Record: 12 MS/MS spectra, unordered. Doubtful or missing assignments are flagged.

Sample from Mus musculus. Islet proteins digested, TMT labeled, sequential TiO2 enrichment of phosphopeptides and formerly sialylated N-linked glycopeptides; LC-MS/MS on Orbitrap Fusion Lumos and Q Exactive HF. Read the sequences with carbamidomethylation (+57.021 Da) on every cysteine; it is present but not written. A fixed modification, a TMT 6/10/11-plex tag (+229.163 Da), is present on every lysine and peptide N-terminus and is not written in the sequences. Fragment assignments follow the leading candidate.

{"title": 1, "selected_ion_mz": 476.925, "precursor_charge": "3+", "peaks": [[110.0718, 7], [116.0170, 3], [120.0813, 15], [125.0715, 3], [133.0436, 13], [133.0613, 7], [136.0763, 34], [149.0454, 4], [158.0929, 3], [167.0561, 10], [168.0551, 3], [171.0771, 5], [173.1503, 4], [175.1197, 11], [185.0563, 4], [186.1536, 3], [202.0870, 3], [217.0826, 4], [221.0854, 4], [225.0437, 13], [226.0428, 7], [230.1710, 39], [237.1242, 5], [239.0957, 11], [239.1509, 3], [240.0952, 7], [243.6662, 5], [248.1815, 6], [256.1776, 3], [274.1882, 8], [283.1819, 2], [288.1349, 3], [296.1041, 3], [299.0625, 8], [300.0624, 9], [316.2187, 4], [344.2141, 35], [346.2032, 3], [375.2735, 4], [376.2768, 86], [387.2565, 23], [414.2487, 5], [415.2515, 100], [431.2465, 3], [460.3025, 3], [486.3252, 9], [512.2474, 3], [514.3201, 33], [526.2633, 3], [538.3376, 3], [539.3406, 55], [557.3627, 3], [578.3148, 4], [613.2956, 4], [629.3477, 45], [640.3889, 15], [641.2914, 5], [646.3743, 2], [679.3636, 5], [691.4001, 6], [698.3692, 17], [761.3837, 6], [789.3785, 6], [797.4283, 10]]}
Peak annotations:
  376.2768 y1+ +K
  539.3406 y2+ +Y
  640.3889 y3+ +T
  344.2141 b1+ +N
  415.2515 b2+ +A
  514.3201 b3+ +V
  629.3477 b4+ +N[Deamidated]
  789.3785 b5+ +C
  316.2187 a1+
  387.2565 a2+
  486.3252 a3+
  761.3837 a5+
  133.0436 imm. C(cam)
  136.0763 imm. Y
  230.1710 intact tag
Rank 1: NAVN[Deamidated]CTYK
Match probability: 99%
Alternative assignments: none in contention
Molecular formula: C56[13C]8H103N13[15N]2O19S
Theoretical neutral mass: 1427.7484 Da
Protein: Integrin beta-3 (Itgb3, O54890)

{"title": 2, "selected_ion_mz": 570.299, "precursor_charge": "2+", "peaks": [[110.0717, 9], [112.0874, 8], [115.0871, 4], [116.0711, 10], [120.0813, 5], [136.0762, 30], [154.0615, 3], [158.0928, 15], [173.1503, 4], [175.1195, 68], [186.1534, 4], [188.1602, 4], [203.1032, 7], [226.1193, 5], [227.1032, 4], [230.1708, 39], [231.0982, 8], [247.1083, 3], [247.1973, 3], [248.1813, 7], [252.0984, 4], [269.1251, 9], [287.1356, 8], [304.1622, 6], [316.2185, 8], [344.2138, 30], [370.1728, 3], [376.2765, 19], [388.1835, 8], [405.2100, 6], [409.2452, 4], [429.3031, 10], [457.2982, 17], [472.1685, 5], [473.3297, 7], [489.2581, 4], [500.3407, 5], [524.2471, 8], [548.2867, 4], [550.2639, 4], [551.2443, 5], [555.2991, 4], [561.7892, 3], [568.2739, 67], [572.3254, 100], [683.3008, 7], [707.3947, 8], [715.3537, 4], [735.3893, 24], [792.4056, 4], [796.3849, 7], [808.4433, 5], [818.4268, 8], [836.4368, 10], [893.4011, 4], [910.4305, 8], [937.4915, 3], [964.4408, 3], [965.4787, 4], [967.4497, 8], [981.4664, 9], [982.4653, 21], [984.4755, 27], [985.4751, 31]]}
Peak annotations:
  175.1195 y1+ +R
  304.1622 y2+ +E
  405.2100 y3+ +T
  568.2739 y4+ +Y
  683.3008 y5+ +N[Deamidated]
  796.3849 y6+ +L
  344.2138 b1+ +N
  457.2982 b2+ +L
  572.3254 b3+ +N[Deamidated]
  735.3893 b4+ +Y
  836.4368 b5+ +T
  965.4787 b6+ +E
  158.0928 y1-NH3+
  287.1356 y2-NH3+
  388.1835 y3-NH3+
  550.2639 y4-H2O+
  551.2443 y4-NH3+
  555.2991 b3-NH3+
  818.4268 b5-H2O+
  316.2185 a1+
  429.3031 a2+
  707.3947 a4+
  808.4433 a5+
  937.4915 a6+
  561.7892 prec-NH3++
  203.1032 internal TE-CO
  231.0982 internal TE
  112.0874 imm. R-NH3
  136.0762 imm. Y
  230.1708 intact tag
Rank 1: NLN[Deamidated]YTER
Match probability: 99%
Alternative assignments: none in contention
Molecular formula: C46[13C]4H79N12[15N]O17
Theoretical neutral mass: 1138.5821 Da
Protein: Phosphatidylinositol-glycan-specific phospholipase D (Gpld1, O70362)

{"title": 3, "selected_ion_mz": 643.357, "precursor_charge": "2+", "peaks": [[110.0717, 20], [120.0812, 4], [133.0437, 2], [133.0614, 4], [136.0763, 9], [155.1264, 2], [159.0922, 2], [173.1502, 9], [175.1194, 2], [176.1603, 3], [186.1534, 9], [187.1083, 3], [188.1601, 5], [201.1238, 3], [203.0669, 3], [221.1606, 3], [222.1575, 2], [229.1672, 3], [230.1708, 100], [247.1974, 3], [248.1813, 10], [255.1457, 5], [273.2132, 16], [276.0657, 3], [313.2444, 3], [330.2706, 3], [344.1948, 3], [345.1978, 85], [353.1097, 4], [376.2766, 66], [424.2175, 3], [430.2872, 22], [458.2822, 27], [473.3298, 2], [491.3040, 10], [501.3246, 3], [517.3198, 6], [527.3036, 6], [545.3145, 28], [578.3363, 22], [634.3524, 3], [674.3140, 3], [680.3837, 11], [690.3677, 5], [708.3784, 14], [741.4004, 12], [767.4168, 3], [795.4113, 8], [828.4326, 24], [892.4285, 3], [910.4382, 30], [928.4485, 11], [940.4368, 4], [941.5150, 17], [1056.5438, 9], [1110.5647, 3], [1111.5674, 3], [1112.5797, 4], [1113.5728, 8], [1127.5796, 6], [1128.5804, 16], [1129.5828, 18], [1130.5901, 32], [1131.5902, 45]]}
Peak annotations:
  376.2766 y1+ +K
  491.3040 y2+ +D
  578.3363 y3+ +S
  741.4004 y4+ +Y
  828.4326 y5+ +S
  941.5150 y6+ +I
  345.1978 b1+ +N[Deamidated]
  458.2822 b2+ +I
  545.3145 b3+ +S
  708.3784 b4+ +Y
  795.4113 b5+ +S
  910.4382 b6+ +D
  527.3036 b3-H2O+
  690.3677 b4-H2O+
  892.4285 b6-H2O+
  430.2872 a2+
  517.3198 a3+
  680.3837 a4+
  767.4168 a5+
  634.3524 prec-H2O++
  201.1238 internal IS
  203.0669 internal SD
  136.0763 imm. Y
  230.1708 intact tag
Rank 1: N[Deamidated]ISYSDK
Match probability: 99%
Alternative assignments: none in contention
Molecular formula: C51[13C]8H94N10[15N]2O19
Theoretical neutral mass: 1284.6967 Da
Protein: Merlin (Nf2, P46662)

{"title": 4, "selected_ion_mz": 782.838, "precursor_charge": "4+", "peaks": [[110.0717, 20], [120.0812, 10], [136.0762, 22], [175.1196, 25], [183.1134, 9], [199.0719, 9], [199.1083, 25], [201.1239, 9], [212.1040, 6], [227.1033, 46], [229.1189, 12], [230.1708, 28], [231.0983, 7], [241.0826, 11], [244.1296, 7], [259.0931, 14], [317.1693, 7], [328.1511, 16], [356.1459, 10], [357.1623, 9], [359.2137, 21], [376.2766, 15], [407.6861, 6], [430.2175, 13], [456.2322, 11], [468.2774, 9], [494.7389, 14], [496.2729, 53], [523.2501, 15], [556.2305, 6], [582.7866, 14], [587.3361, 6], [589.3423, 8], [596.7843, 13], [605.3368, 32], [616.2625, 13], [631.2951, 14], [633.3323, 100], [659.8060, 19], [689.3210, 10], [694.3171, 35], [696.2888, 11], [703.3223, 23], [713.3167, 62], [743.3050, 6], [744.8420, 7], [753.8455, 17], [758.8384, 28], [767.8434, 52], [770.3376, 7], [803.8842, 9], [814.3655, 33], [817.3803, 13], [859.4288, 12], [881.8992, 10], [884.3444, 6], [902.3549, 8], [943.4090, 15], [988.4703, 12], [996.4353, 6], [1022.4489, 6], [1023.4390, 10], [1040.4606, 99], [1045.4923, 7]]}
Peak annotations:
  175.1196 y1+ +R
  456.2322 y4+ +GSH
  616.2625 y5+ +C
  713.3167 y6+ +P
  357.1623 y6++
  814.3655 y7+ +T
  407.6861 y7++
  943.4090 y8+ +E
  1040.4606 y9+ +P
  359.2137 b1+ +E
  496.2729 b2+ +H
  633.3323 b3+ +H
  317.1693 b3++
  859.4288 b5+ +PE
  430.2175 b5++
  988.4703 b6+ +E
  494.7389 b6++
  1045.4923 b7+ +G
  523.2501 b7++
  596.7843 b8++ +F
  696.2888 y6-NH3+
  1022.4489 y9-H2O+
  1023.4390 y9-NH3+
  631.2951 b9-H3PO4++
  659.8060 b10-H3PO4++
  703.3223 b11-H3PO4++
  743.3050 b11-H2O++
  767.8434 b12-H3PO4++
  817.3803 b13-H3PO4++
  881.8992 b14-H3PO4++
  468.2774 a2+
  605.3368 a3+
  199.1083 internal TP
  201.1239 internal EV-CO
  227.1033 internal PE
  229.1189 internal EV
  231.0983 internal ET
  241.0826 internal EE-H2O
  259.0931 internal EE
  328.1511 internal PET
  356.1459 internal PEE
  110.0717 imm. H
  120.0812 imm. F
  230.1708 intact tag
Rank 1: EHHPEEGFS[Phospho]GSEVEEVPETPCGSHR
Match probability: 75%
Alternative assignments: EHHPEEGFSGS[Phospho]EVEEVPETPCGSHR [20%]
The doubt is over which residue is modified.
Protein: TP53-binding protein 1 (Tp53bp1, P70399)

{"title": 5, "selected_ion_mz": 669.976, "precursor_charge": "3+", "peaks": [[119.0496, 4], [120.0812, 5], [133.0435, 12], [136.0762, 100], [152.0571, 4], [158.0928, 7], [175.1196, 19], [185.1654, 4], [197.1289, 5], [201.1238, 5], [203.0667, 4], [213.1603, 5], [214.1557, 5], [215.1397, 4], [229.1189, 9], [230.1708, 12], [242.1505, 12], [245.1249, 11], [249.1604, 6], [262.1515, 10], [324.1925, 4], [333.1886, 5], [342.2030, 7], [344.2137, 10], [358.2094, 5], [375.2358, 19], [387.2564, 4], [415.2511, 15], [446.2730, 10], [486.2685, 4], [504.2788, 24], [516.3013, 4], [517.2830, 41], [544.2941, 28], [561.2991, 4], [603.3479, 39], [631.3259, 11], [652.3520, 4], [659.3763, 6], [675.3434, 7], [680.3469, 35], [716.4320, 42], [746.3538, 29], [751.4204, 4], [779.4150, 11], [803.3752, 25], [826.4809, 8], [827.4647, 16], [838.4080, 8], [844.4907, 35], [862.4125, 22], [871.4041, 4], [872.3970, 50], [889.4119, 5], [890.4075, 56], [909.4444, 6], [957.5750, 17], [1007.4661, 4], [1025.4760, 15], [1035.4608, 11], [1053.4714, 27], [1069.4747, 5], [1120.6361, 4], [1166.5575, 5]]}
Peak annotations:
  175.1196 y1+ +R
  333.1886 y3+ +TG
  446.2730 y4+ +I
  561.2991 y5+ +N[Deamidated]
  675.3434 y6+ +N
  838.4080 y7+ +Y
  909.4444 y8+ +A
  1069.4747 y9+ +C
  517.2830 b3+ +TAD
  680.3469 b4+ +Y
  779.4150 b5+ +V
  158.0928 y1-NH3+
  652.3520 a4+
  751.4204 a5+
  133.0435 imm. C(cam)
  136.0762 imm. Y
  230.1708 intact tag
Rank 1: TADYVCCAYNN[Deamidated]ITGR
Match probability: 90%
Alternative assignments: TADYVCCAYN[Deamidated]NITGR [5%]
The doubt is over which residue is modified.
Molecular formula: C81[13C]4H131N22[15N]O29S2
Theoretical neutral mass: 2006.9029 Da
Protein: HEPACAM family member 2 (Hepacam2, Q4VAH7)

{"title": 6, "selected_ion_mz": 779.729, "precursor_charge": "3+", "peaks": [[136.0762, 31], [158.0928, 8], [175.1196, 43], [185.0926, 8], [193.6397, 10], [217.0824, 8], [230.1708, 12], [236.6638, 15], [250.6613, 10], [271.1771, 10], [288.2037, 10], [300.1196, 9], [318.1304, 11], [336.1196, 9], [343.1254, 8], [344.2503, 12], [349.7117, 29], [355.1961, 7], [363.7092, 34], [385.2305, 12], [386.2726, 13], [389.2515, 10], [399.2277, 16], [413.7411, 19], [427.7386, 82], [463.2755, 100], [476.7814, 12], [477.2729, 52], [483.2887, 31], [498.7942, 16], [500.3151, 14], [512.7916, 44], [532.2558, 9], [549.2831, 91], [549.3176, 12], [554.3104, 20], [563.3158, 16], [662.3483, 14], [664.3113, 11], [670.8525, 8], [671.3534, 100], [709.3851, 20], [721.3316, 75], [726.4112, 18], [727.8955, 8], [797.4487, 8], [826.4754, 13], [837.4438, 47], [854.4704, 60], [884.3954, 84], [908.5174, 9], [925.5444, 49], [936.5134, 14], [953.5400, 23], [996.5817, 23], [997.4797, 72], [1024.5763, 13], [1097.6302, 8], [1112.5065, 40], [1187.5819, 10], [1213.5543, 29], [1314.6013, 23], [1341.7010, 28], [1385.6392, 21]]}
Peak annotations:
  175.1196 y1+ +R
  288.2037 y2+ +L
  389.2515 y3+ +T
  549.2831 y4+ +C
  386.2726 b1+ +R
  193.6397 b1++
  500.3151 b2+ +N
  250.6613 b2++
  726.4112 b4+ +PE
  363.7092 b4++
  797.4487 b5+ +A
  399.2277 b5++
  854.4704 b6+ +G
  427.7386 b6++
  953.5400 b7+ +V
  477.2729 b7++
  1024.5763 b8+ +A
  512.7916 b8++
  563.3158 b9++ +T
  1341.7010 b11+ +TD
  671.3534 b11++
  727.8955 b12++ +L
  158.0928 y1-NH3+
  271.1771 y2-NH3+
  532.2558 y4-NH3+
  483.2887 b2-NH3+
  709.3851 b4-NH3+
  355.1961 b4-NH3++
  837.4438 b6-NH3+
  936.5134 b7-NH3+
  554.3104 b9-H2O++
  662.3483 b11-H2O++
  826.4754 a6+
  925.5444 a7+
  996.5817 a8+
  217.0824 internal TD
  300.1196 internal TTD-H2O
  318.1304 internal TTD
  136.0762 imm. Y
  230.1708 intact tag
Rank 1: RNPEAGVATTDLYGNCTLR
Match probability: 90%
Alternative assignments: none in contention
Molecular formula: C95[13C]4H162N29[15N]O33S
Theoretical neutral mass: 2336.1746 Da
Protein: Neuroendocrine convertase 2 (Pcsk2, P21661)

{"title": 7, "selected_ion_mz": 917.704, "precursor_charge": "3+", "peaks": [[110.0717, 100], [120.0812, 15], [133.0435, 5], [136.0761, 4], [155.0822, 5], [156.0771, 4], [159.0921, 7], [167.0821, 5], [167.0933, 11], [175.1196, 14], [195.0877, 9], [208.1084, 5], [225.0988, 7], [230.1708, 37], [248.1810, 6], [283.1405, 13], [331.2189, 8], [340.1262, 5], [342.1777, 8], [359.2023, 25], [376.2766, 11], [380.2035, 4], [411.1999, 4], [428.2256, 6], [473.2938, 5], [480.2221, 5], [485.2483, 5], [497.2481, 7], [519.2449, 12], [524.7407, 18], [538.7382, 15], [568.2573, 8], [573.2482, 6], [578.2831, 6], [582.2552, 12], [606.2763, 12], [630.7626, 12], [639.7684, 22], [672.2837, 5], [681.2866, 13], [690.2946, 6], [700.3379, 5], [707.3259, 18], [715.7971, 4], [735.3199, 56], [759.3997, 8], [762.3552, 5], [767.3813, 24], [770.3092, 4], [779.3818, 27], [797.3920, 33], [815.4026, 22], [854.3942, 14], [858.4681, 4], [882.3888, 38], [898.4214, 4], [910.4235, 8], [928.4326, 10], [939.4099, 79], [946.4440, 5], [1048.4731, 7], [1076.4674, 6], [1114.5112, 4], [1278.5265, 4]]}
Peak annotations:
  175.1196 y1+ +R
  519.2449 b2+ +EC
  606.2763 b3+ +S
  735.3199 b4+ +E
  882.3888 b5+ +F
  939.4099 b6+ +G
  1076.4674 b7+ +H
  538.7382 b7++
  582.2552 b8++ +S
  1278.5265 b9+ +D
  639.7684 b9++
  690.2946 b10++ +T
  770.3092 b11++ +C
  342.1777 y3-NH3+
  428.2256 y4-H3PO4+
  700.3379 y7-H3PO4+
  797.3920 y8-H3PO4+
  928.4326 y9-H3PO4+
  1114.5112 y10-H3PO4+
  573.2482 b8-H2O++
  630.7626 b9-H2O++
  681.2866 b10-H2O++
  331.2189 a1+
  578.2831 a3+
  707.3259 a4+
  854.3942 a5+
  1048.4731 a7+
  155.0822 internal PG
  167.0933 internal GH-CO
  195.0877 internal GH
  225.0988 internal HS
  283.1405 internal PGQ
  340.1262 internal HSD
  110.0717 imm. H
  120.0812 imm. F
  133.0435 imm. C(cam)
  159.0921 imm. W
  230.1708 intact tag
Rank 1: ECSEFGHSDTCWMPGQSS[Phospho]PSR
Match probability: 90%
Alternative assignments: none in contention
Molecular formula: C107[13C]4H165N31[15N]O42PS3
Theoretical neutral mass: 2750.0763 Da

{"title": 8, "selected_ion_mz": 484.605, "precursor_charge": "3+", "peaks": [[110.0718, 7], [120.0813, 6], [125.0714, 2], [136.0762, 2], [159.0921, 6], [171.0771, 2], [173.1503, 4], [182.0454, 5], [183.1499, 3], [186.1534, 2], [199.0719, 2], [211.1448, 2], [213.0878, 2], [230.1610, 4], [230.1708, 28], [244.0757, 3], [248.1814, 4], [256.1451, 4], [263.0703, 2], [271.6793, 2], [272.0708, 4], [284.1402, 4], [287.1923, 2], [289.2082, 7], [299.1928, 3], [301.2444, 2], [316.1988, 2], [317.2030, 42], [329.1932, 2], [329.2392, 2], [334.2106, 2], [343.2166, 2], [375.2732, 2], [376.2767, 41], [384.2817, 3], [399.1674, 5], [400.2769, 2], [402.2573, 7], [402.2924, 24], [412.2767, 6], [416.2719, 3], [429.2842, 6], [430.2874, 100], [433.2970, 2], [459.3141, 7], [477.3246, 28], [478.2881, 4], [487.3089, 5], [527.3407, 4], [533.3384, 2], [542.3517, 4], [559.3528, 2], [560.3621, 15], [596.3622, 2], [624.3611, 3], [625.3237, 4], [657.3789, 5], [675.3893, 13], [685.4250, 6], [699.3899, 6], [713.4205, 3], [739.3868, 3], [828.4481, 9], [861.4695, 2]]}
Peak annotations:
  376.2767 y1+ +K
  477.3246 y2+ +T
  624.3611 y3+ +M[Oxidation]
  739.3868 y4+ +N[Deamidated]
  317.2030 b1+ +S
  430.2874 b2+ +L
  527.3407 b3+ +P
  713.4205 b4+ +W
  828.4481 b5+ +N[Deamidated]
  459.3141 y2-H2O+
  230.1610 y2-H2O++
  560.3621 y3-CH4SO+
  675.3893 y4-CH4SO+
  861.4695 y5-CH4SO+
  412.2767 b2-H2O+
  289.2082 a1+
  402.2924 a2+
  685.4250 a4+
  183.1499 internal LP-CO
  211.1448 internal LP
  256.1451 internal PW-CO
  263.0703 internal N[Deamidated]M[Oxidation]
  284.1402 internal PW
  399.1674 internal PWN[Deamidated]
  159.0921 imm. W
  230.1708 intact tag
Rank 1: SLPWN[Deamidated]M[Oxidation]TK
Match probability: 99%
Alternative assignments: none in contention
Molecular formula: C60[13C]8H108N12[15N]2O18S
Theoretical neutral mass: 1450.7896 Da
Protein: Secreted frizzled-related protein 3 (Frzb, P97401)

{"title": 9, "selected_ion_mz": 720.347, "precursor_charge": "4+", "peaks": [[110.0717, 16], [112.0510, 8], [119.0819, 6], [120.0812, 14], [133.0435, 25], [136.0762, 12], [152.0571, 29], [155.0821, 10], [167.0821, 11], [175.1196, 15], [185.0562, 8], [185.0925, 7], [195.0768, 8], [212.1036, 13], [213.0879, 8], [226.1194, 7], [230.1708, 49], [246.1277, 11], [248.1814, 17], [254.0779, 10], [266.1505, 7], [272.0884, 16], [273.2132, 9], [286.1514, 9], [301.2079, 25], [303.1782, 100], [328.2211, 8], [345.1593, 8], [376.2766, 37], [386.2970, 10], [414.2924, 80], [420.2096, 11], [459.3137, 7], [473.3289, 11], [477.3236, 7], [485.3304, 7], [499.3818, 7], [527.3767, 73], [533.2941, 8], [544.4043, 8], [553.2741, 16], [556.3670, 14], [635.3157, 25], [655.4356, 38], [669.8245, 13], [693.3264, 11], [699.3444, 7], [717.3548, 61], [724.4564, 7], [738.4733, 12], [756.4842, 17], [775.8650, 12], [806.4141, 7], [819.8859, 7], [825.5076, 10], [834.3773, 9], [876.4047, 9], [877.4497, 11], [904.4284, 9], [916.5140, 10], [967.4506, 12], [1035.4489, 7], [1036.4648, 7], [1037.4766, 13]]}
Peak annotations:
  175.1196 y1+ +R
  303.1782 y2+ +Q
  717.3548 y6+
  635.3157 y11++
  301.2079 b1+ +A
  414.2924 b2+ +L
  527.3767 b3+ +I
  655.4356 b4+ +Q
  756.4842 b5+ +T
  916.5140 b6+ +C
  286.1514 y2-NH3+
  699.3444 y6-H2O+
  669.8245 y12-H3PO4++
  775.8650 y14-H3PO4++
  876.4047 y16-H3PO4++
  738.4733 b5-H2O+
  273.2132 a1+
  386.2970 a2+
  499.3818 a3+
  167.0821 internal SP-H2O
  185.0925 internal SP
  213.0879 internal PD
  553.2741 internal PPRSD
  133.0435 imm. C(cam)
  230.1708 intact tag
Rank 1: ALIQTCLNSPDS[Phospho]PPRSDPTTDQR
Match probability: 95%
Alternative assignments: none in contention
Molecular formula: C113[13C]4H194N34[15N]O45PS
Theoretical neutral mass: 2877.3531 Da
Protein: Serum response factor (Srf, Q9JM73)

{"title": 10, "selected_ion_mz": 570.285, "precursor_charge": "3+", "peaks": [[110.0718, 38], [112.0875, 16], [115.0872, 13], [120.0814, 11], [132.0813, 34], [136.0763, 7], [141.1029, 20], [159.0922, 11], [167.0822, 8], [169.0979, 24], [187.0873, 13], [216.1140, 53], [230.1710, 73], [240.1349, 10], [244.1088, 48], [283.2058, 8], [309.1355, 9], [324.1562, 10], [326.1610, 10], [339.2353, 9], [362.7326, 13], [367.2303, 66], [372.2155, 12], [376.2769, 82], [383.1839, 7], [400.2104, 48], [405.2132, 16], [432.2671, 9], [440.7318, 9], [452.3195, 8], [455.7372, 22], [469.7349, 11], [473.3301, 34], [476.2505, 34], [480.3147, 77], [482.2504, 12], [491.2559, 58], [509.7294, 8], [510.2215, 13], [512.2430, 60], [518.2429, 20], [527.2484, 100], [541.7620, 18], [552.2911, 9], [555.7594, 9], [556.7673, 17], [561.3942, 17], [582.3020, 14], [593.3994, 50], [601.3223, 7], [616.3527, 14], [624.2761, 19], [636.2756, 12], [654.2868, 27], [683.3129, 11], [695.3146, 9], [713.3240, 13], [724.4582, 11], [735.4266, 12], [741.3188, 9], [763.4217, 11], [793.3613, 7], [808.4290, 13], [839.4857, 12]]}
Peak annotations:
  376.2769 y1+ +K
  367.2303 b1+ +H
  480.3147 b2+ +L
  339.2353 a1+
  452.3195 a2+
  110.0718 imm. H
  230.1710 intact tag
Rank 1: HLPSGCGDT[Phospho]VK
Match probability: 55%
Alternative assignments: HLPS[Phospho]GCGDTVK [35%]
The doubt is over which residue is modified.

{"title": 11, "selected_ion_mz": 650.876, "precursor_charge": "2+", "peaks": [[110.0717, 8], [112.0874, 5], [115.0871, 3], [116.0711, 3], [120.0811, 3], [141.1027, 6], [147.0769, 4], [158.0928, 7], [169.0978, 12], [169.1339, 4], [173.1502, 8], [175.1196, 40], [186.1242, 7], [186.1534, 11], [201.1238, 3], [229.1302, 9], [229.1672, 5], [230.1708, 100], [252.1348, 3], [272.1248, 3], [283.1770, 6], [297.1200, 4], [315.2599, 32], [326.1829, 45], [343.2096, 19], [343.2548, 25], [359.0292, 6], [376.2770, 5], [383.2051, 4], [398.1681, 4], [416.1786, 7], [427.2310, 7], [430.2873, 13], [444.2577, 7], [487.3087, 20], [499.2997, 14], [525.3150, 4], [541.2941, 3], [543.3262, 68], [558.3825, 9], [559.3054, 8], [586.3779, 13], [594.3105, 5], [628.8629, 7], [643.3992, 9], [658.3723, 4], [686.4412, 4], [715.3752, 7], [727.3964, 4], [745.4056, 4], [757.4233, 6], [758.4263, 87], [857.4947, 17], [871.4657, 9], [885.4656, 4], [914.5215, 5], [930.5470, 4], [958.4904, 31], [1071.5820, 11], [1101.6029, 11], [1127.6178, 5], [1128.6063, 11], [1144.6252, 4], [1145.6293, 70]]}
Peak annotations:
  175.1196 y1+ +R
  343.2096 y3+ +PA
  444.2577 y4+ +T
  543.3262 y5+ +V
  715.3752 y7+ +GN[Deamidated]
  871.4657 y9+ +GV
  958.4904 y10+ +S
  343.2548 b1+ +I
  430.2873 b2+ +S
  487.3087 b3+ +G
  586.3779 b4+ +V
  643.3992 b5+ +G
  758.4263 b6+ +N[Deamidated]
  857.4947 b7+ +V
  158.0928 y1-NH3+
  229.1302 y2-NH3+
  326.1829 y3-NH3+
  427.2310 y4-NH3+
  525.3150 y5-H2O+
  315.2599 a1+
  558.3825 a4+
  141.1027 internal PA-CO
  169.0978 internal PA
  201.1238 internal VT
  272.1248 internal VGN[Deamidated]
  112.0874 imm. R-NH3
  230.1708 intact tag
Rank 1: ISGVGN[Deamidated]VTPAR
Match probability: 99%
Alternative assignments: none in contention
Molecular formula: C53[13C]4H98N15[15N]O18
Theoretical neutral mass: 1299.7350 Da

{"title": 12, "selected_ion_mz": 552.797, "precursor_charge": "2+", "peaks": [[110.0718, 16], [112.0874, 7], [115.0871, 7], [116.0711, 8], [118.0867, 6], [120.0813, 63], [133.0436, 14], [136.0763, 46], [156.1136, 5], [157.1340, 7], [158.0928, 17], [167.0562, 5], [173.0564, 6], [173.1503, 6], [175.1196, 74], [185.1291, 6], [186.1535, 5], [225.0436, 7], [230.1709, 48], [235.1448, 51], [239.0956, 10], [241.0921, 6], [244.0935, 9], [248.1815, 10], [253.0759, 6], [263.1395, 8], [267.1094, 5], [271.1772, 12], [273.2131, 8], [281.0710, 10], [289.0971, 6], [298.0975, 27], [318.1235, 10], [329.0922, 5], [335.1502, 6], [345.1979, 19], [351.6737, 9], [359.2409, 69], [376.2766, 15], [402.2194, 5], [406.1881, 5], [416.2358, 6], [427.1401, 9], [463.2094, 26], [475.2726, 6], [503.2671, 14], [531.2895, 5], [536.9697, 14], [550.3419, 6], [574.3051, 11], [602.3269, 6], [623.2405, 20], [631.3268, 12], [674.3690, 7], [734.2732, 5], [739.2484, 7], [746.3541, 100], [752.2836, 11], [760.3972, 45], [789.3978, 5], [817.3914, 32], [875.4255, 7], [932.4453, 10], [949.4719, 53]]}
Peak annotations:
  175.1196 y1+ +R
  359.2409 y3+ +AI
  602.3269 y5+ +NQ[Deamidated]
  416.2358 b2+ +Q[Deamidated]G
  503.2671 b3+ +S
  746.3541 b5+ +NQ[Deamidated]
  817.3914 b6+ +A
  158.0928 y1-NH3+
  271.1772 y2-NH3+
  475.2726 a3+
  789.3978 a6+
  112.0874 imm. R-NH3
  230.1709 intact tag
Rank 1: Q[Deamidated]GSNQ[Deamidated]AIR
Match probability: 90%
Alternative assignments: Q[Deamidated]GSN[Deamidated]QAIR [10%]
The doubt is over which residue is modified.
Molecular formula: C42[13C]4H78N13[15N]O17
Theoretical neutral mass: 1103.5774 Da
Protein: Tricarboxylate transport protein, mitochondrial (Slc25a1, Q8JZU2)